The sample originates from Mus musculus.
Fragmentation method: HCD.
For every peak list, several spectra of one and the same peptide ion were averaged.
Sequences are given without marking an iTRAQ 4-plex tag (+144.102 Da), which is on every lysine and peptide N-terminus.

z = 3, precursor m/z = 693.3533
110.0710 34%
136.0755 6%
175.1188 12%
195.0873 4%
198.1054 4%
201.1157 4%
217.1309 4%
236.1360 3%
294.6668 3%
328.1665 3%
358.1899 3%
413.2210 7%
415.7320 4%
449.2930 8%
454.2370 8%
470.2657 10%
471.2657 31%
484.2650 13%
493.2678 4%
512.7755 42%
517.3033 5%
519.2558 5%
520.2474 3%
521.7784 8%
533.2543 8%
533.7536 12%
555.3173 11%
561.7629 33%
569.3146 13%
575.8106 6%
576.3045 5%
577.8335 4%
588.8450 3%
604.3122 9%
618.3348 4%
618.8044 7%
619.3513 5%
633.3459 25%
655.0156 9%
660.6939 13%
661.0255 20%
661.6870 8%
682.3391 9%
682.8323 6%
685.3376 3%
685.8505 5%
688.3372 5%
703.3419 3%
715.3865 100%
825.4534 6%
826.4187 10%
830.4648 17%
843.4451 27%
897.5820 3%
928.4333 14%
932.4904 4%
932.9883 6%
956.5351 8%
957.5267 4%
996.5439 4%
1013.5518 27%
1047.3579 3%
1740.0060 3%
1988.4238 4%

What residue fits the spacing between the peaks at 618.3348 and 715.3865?
That is a gap of 97.0517, so it matches proline (P) (residue mass 97.0528).

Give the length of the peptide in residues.
Length: 16 residues.

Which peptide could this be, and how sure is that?
RFS[+79.9663]ALEHGIQPFPAQR
How sure: 99%

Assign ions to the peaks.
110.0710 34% imm(H)
136.0755 6% ?
175.1188 12% y1
195.0873 4% HG internal
198.1054 4% ?
201.1157 4% ?
217.1309 4% ?
236.1360 3% y4^2
294.6668 3% b4-98^2
328.1665 3% ?
358.1899 3% ?
413.2210 7% PFPA internal
415.7320 4% b6-98^2
449.2930 8% ?
454.2370 8% y4-17
470.2657 10% ?
471.2657 31% y4
484.2650 13% b7-98^2
493.2678 4% ?
512.7755 42% b8-98^2
517.3033 5% b3-98
519.2558 5% ?
520.2474 3% ?
521.7784 8% ?
533.2543 8% b7^2
533.7536 12% ?
555.3173 11% ?
561.7629 33% b8^2
569.3146 13% b9-98^2
575.8106 6% y10^2
576.3045 5% y10^2 isotope
577.8335 4% ?
588.8450 3% ?
604.3122 9% ?
618.3348 4% y5
618.8044 7% ?
619.3513 5% ?
633.3459 25% b10-98^2
655.0156 9% ?
660.6939 13% p-98^3
661.0255 20% p-98^3 isotope
661.6870 8% ?
682.3391 9% b10^2
682.8323 6% b10^2 isotope
685.3376 3% ?
685.8505 5% ?
688.3372 5% ?
703.3419 3% ?
715.3865 100% y6
825.4534 6% ?
826.4187 10% y7-17
830.4648 17% b6-98
843.4451 27% y7
897.5820 3% ?
928.4333 14% b6
932.4904 4% ?
932.9883 6% ?
956.5351 8% y8
957.5267 4% y8 isotope
996.5439 4% ?
1013.5518 27% y9
1047.3579 3% ?
1740.0060 3% ?
1988.4238 4% ?